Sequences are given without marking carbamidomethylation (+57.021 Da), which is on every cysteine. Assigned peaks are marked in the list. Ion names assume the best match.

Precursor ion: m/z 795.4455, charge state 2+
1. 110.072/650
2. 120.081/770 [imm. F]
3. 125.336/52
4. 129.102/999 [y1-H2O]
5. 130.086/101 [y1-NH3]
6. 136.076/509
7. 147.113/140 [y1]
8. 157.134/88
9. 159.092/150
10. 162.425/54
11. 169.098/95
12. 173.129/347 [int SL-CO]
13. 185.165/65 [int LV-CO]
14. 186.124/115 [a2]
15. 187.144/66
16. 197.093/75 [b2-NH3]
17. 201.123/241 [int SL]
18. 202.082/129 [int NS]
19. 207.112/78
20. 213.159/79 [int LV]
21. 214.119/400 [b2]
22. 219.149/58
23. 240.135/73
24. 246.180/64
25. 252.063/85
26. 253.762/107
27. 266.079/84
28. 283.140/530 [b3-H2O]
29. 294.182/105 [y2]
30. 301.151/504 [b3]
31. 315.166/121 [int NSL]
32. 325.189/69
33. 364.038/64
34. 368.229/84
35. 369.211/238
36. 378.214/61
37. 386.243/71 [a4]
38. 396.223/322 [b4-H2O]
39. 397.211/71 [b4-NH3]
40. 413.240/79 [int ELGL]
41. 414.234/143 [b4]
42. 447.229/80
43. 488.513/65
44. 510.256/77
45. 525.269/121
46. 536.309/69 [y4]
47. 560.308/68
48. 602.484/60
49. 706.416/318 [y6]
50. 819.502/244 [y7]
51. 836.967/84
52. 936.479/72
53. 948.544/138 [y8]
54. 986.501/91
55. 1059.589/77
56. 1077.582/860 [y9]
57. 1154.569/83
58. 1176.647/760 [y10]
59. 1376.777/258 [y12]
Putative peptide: VNSLVEELGLELFK, high, 99%
Modifications: none | Calculated monoisotopic mass: 1588.8712 Da | Share of listed intensity explained: 69% | Cleavages seen: 10 of 13 | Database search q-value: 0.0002 | Species: Nematostella vectensis | Precursor neutral mass: 1588.876 Da | Order not fixed by the main ion series: V1-N2, G9-L10, E11-L12

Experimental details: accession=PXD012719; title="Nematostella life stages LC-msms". Sample source (organism): Nematostella vectensis. Digestion enzyme: trypsin. Spectra were acquired on Q Exactive. Processing: isotope clusters collapsed and converted to charge 1; other peaks left as measured.